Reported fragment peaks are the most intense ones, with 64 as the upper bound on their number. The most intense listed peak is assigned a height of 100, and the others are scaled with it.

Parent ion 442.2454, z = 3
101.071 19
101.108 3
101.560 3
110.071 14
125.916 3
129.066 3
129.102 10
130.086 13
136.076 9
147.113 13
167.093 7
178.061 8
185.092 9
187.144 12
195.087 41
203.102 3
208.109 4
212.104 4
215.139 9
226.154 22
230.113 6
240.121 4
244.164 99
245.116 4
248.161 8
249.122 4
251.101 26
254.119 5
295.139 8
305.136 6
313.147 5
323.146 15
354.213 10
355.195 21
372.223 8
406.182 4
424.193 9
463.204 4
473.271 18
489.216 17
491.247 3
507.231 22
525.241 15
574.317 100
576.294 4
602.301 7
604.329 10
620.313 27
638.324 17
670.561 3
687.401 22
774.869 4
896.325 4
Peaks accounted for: 101.07 is imm. Q, 101.11 is imm. K, 110.07 is imm. H, 129.10 is y1-H2O, 130.09 is y1-NH3, 147.11 is y1, 167.09 is a2, 185.09 is int(TT-H2O), 187.14 is int(TL-CO), 195.09 is b2, 203.10 is int(TT), 212.10 is int(QT-H2O), 215.14 is int(TL), 226.15 is y2-H2O, 230.11 is int(QT), 244.16 is y2, 254.12 is b5-H2O^2, 305.14 is b3-H2O, 323.15 is b3, 354.21 is y3-H2O, 355.20 is y3-NH3, 372.22 is y3, 406.18 is b4-H2O, 424.19 is b4, 473.27 is y4, 507.23 is b5-H2O, 525.24 is b5, 574.32 is y5, 620.31 is b6-H2O, 638.32 is b6, 687.40 is y6
Rank 1: GHQTTLITTQPK
Confidence: very high
Lower-ranked matches: none close
Calculated mass: 1323.7147 Da | Bond coverage: 10 of 11

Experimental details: Digestion of the proteins employed trypsin. Instrument used: Q Exactive. Charge deconvolution was applied to those fragments whose charge was readable.